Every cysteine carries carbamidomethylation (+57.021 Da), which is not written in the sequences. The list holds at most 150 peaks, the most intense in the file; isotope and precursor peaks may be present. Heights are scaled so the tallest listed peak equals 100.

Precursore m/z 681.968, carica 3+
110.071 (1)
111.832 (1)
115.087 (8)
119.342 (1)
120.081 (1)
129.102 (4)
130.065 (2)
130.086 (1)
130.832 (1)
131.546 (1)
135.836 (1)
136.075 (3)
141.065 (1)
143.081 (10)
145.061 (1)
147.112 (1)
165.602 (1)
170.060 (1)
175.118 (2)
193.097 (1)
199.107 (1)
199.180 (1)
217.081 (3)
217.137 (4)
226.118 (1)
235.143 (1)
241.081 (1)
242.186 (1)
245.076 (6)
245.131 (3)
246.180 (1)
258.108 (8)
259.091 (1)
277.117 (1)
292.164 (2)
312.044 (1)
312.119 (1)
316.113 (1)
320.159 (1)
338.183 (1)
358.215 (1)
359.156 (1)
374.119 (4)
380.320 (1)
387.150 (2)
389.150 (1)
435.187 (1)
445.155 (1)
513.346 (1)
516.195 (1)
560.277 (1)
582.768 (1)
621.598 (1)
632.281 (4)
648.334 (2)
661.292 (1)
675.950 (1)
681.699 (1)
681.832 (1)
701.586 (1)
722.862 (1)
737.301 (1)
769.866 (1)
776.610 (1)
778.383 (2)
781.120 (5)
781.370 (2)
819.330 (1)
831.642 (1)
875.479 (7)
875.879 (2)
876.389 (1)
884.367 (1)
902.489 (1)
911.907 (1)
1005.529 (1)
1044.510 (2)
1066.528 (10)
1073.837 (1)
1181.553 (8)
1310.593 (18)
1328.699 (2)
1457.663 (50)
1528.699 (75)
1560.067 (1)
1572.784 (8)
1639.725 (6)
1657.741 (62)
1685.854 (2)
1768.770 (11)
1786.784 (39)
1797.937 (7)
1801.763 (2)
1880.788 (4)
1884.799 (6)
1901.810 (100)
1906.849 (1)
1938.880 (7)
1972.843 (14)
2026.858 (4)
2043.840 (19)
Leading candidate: AADEEAFEDNSEEYIRR (99%)
PTMs: none
Molecular formula: C85H126N24O35
Monoisotopic mass: 2042.8817 Da
Cleavages seen: 10 of 16
Protein's organism: Homo sapiens
Residues whose order the peaks leave open: N10-R16
Fragment ions: 1901.810 (y15) | 1528.699 (y12) | 1657.741 (y13) | 1457.663 (y11) | 1786.784 (y14) | 1310.593 (y10) | 1972.843 (y16) | 1768.770 (y14-H2O) | 1066.528 (y8) | 143.081 (b2) | 115.087 (a2) | 258.108 (b3) | 1181.553 (y9) | 1884.799 (y15-NH3) | 1639.725 (y13-H2O) | 245.076 (internal DE) | 374.119 (internal DEE) | 217.081 (internal SE) | 136.075 (Imm-Y) | 175.118 (y1) | 387.150 (b4) | 445.155 (internal ADEE) | 359.156 (a4) | 516.195 (b5) | 259.091 (internal EE) | 120.081 (Imm-F) | 277.117 (internal FE) | 241.081 (internal EE-H2O) | 316.113 (internal ADE) | 582.768 (y9-NH3(2+))

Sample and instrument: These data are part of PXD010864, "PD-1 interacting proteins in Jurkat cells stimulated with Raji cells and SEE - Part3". Organism of origin: Homo sapiens. Experimental condition: strain: Jurkat T cells with Raji B cells; material: cell lysate; extract: Strep-Tactin affinity purification of PD-1 complexes. The protein sample was treated with trypsin for digestion. For these measurements the instrument was Orbitrap Fusion Lumos. The peak lists were processed by MaxQuant, which moves fragments of known charge to their 1+ m/z.